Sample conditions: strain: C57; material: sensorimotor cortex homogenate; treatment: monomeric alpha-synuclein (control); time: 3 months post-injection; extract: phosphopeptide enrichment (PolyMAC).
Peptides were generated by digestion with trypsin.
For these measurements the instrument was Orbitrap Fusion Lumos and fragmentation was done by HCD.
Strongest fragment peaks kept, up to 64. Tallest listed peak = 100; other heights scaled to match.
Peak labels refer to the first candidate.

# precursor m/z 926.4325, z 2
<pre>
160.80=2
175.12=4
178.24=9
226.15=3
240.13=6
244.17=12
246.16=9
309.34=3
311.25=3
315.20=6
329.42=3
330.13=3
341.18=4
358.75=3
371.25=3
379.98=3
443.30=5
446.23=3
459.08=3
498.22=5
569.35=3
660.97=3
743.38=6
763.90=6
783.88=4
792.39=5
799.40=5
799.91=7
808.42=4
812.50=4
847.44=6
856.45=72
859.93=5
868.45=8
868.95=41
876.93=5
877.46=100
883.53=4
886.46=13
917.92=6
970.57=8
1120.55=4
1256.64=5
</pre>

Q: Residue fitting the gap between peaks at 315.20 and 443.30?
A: Spacing 128.10 -> lysine (K), residue mass 128.09.

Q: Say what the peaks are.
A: 226.15 [y2-H2O], 240.13 [b3-H3PO4], 244.17 [y2], 315.20 [y3], 443.30 [y4], 498.22 [b5-H3PO4], 792.39 [y17-H3PO4++], 812.50 [y9], 883.53 [y10], 970.57 [y11]

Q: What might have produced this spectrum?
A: AVS[Phospho]EEGNDSAGGAALKAPK (firm, 99%)

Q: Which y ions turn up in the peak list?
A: y2, y3, y4, y9, y10 and y11.

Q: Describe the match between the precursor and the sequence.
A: Calculated m/z: 926.4278; error: +5.0 ppm.

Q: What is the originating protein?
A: Phosphodiesterase (Pde4d, E9PVU7), residues 12 to 30.